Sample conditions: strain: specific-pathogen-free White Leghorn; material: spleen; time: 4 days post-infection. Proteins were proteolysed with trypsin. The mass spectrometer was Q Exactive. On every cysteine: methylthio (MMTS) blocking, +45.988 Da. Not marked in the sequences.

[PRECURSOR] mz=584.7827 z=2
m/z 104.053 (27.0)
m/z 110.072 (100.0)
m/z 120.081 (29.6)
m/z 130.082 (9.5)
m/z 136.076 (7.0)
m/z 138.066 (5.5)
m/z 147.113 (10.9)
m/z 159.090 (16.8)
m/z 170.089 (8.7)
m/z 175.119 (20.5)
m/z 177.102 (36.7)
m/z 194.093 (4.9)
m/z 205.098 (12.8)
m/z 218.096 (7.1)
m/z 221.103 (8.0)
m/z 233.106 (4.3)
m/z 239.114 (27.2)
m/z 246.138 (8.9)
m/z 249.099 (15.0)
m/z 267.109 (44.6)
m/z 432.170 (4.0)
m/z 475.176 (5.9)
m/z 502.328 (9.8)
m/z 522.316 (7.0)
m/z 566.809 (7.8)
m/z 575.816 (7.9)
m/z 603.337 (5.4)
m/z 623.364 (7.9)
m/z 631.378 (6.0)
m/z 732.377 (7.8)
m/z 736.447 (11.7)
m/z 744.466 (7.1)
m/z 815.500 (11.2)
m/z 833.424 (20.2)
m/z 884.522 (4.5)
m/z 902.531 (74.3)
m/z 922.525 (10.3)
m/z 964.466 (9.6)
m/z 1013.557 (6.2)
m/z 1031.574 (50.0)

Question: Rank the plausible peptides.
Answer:
1. GFMTEEDLVK [very strong]

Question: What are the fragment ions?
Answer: y1 at 147.113, y5 at 603.337, y6 at 732.377, y7 at 833.424, y8 at 964.466, b2 at 205.098, a2 at 177.102, immonium M at 104.053, immonium F at 120.081

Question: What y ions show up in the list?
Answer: y1, y5, y6, y7 and y8.

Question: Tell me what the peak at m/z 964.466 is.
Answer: m/z 964.466 is y8: the last 8 residues (MTEEDLVK), charge 1+.

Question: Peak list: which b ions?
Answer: b2.

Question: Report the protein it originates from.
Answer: Cystathionine beta-synthase (CBS, A0A8V0Y6C9), residues 423 to 432.